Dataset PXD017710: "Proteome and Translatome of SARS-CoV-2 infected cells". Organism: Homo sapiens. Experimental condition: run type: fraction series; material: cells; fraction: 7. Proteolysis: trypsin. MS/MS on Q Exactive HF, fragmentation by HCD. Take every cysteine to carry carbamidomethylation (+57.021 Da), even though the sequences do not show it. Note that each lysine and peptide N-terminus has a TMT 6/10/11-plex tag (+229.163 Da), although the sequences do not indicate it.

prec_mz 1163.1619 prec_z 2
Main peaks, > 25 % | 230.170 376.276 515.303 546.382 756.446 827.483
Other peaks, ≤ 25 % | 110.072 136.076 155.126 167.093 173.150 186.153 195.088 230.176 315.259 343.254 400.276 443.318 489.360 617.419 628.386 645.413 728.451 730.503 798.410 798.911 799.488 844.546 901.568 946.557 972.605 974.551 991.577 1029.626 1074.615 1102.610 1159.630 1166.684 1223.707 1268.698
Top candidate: IGDLQAFQGHGAGNLAGLK
P(correct): 99%
Competing matches: none close
PTMs: only the fixed ones
Chemical formula: C98[13C]8H171N27[15N]2O29
Error: +3.7 ppm
Backbone bonds with an ion: 18 of 18
Taxon: Homo sapiens
Measured neutral mass: 2324.309 Da
Order not shown by the fragments: none
Assigned peaks:
- y1, 376.276
- y2, 489.360
- y3, 546.382
- y4, 617.419
- y5, 730.503
- y6, 844.546
- y7, 901.568
- y8, 972.605
- y9, 1029.626
- y10, 1166.684
- y11, 1223.707
- b1, 343.254
- b2, 400.276
- b3, 515.303
- b4, 628.386
- b5, 756.446
- b6, 827.483
- b7, 974.551
- b8, 1102.610
- b9, 1159.630
- b14++, 798.410
- a1, 315.259
- a5, 728.451
- a6, 799.488
- a7, 946.557
- a8, 1074.615
- int(GH-CO), 167.093
- int(GH), 195.088
- H immonium, 110.072
- intact tag, 230.170
- b14++ isotope, 798.911